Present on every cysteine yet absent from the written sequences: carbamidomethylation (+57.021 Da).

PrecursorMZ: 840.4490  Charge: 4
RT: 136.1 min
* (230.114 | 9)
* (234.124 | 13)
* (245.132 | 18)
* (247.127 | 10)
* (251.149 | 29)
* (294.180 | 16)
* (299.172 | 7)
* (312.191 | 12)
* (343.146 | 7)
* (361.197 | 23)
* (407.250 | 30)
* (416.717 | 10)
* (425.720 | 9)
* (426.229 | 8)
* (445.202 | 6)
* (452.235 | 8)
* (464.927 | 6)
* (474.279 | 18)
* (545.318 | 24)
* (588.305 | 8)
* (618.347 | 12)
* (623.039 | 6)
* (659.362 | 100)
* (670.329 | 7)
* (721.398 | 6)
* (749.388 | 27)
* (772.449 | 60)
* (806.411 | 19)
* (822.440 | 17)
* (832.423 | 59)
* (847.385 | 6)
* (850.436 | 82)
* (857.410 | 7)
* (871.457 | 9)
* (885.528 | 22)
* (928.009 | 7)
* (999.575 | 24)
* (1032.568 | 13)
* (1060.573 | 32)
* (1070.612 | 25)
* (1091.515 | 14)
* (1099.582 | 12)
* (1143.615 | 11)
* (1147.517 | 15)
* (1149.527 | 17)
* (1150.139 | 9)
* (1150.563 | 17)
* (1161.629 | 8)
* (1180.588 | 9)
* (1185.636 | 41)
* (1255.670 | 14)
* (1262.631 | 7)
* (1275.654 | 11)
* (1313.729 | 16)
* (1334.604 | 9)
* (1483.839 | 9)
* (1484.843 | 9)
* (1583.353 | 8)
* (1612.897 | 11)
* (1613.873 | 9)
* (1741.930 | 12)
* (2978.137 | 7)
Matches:
1. LHRPNMTPLTNTQLEEGLKDANLLNALWR (0.99)
Formula: C147H240N44O44S
Monoisotopic mass: 3357.7616 Da
Intensity explained: 75%
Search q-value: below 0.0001
From protein: Ribosomal protein L11, putative (LtaPh_2722900, A0A640KJI4)
Protein positions: 242-270
Peak annotations: 361.197 y2+, 474.279 y3+, 545.318 y4+, 659.362 y5+, 772.449 y6+, 885.528 y7+, 999.575 y8+, 1070.612 y9+, 1185.636 y10+, 1313.729 y11+, 1483.839 y13+, 1612.897 y14+, 1741.930 y15+, 871.457 y15++, 928.009 y16++, 1099.582 y19++, 251.149 b2+, 407.250 b3+, 618.347 b5+, 749.388 b6+, 850.436 b7+, 425.720 b7++, 1060.573 b9+, 1161.629 b10+, 1275.654 b11+, 1180.588 b21++, 832.423 b7-H2O+, 416.717 b7-H2O++, 1143.615 b10-H2O+, 822.440 a7+, 230.114 internal-TQ, 294.180 internal-TPL-H2O, 299.172 internal-ANL, 312.191 internal-TPL, 445.202 internal-TNTQ, 1484.843 y13+ isotope

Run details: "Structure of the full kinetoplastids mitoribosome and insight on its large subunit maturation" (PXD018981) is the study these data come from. Organisms in this study: Leishmania tarentolae and Trypanosoma cruzi cruzi. enzyme=trypsin. Instrument: Q Exactive, HCD.